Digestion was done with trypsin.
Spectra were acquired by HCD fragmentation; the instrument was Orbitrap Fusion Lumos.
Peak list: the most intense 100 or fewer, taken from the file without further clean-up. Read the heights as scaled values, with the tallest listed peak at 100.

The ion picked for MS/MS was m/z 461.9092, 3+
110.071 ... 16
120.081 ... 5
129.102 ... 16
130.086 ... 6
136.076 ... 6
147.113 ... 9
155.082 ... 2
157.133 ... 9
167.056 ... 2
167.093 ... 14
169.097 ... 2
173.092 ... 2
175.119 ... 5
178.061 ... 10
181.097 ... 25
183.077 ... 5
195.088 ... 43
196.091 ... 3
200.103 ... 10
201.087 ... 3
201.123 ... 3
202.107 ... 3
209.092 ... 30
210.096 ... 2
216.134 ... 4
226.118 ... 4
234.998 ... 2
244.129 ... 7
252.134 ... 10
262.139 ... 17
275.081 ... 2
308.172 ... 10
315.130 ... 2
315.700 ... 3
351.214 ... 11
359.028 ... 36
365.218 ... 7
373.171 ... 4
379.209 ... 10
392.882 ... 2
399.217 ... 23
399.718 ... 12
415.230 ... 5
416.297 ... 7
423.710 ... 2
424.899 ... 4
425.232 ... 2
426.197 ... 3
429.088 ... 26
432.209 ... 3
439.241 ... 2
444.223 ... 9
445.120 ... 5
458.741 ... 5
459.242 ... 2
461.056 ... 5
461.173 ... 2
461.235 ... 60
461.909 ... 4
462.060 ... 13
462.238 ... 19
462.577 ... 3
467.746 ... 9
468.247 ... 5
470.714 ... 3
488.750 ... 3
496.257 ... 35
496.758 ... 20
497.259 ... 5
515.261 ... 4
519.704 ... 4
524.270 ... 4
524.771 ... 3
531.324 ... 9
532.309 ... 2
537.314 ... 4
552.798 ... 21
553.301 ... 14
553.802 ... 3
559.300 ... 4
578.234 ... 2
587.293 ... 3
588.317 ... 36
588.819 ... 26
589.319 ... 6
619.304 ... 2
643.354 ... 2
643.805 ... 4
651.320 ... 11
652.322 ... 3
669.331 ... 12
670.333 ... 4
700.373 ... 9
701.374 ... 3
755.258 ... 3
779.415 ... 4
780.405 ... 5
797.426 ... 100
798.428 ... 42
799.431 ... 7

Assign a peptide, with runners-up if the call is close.
(-17.03)-QPALGHPGQRPDK
Confidence: 99%

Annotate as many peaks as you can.
y1 = 147.11, y2 = 262.14, y5 = 643.35, y6 = 700.37, y7 = 797.43, y7^2+ = 399.22, y8^2+ = 467.75, y9^2+ = 496.26, y10^2+ = 552.80, y11^2+ = 588.32, y12^3+ = 424.90, b2 = 209.09, b6 = 587.29, b12^2+ = 619.30, y1-H2O = 129.10, y1-NH3 = 130.09, y2-H2O = 244.13, y7-H2O = 779.42, y7-NH3 = 780.41, y8-H2O^2+ = 458.74, a2 = 181.10, a3 = 252.13, a6 = 559.30, p^3+ = 461.91, internal-PG = 155.08, internal-GH-CO = 167.09, internal-PA = 169.10, internal-GH = 195.09, internal-LGH = 308.17, internal-ALGH = 379.21, internal-PGQR = 439.24, internal-PGQRPD = 651.32, H immonium = 110.07, internal-GH isotope = 196.09, b2 isotope = 210.10, y7^2+ isotope = 399.72, y12^3+ isotope = 425.23, y8-H2O^2+ isotope = 459.24, y8^2+ isotope = 468.25, y9^2+ isotope = 496.76, y9^2+ 2nd isotope = 497.26, y10^2+ isotope = 553.30, y10^2+ 2nd isotope = 553.80, y11^2+ isotope = 588.82, y11^2+ 2nd isotope = 589.32, internal-PGQRPD isotope = 652.32, y6 isotope = 701.37, y7 isotope = 798.43, y7 2nd isotope = 799.43